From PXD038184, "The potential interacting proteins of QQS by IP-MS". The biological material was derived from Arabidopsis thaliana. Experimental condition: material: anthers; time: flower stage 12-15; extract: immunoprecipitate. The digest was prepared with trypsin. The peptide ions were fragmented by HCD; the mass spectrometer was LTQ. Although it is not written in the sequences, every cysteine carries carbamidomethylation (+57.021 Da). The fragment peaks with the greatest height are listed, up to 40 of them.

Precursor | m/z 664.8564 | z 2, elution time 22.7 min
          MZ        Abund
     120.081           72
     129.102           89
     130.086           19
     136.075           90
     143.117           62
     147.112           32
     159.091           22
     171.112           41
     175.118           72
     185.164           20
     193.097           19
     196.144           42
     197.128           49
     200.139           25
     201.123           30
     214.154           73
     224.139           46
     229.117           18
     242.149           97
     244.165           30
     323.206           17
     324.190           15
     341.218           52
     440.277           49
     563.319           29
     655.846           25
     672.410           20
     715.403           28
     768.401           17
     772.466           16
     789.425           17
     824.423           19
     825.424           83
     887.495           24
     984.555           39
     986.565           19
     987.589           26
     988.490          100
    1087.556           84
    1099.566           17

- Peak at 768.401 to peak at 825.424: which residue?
  Gap: 57.023 | Match: glycine (G) | Residue mass: 57.021

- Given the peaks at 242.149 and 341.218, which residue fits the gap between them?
  A gap of 99.069 fits valine (V), residue mass 99.068.

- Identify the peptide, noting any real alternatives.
  QLVYGTMVYVR
Estimated confidence: 0.99

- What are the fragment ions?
  m/z 175.118: y1
m/z 768.401: y6
m/z 825.424: y7
m/z 988.490: y8
m/z 1087.556: y9
m/z 242.149: b2
m/z 341.218: b3
m/z 224.139: b2-H2O
m/z 323.206: b3-H2O
m/z 324.190: b3-NH3
m/z 214.154: a2
m/z 655.846: precursor-H2O 2+
m/z 136.075: Imm-Y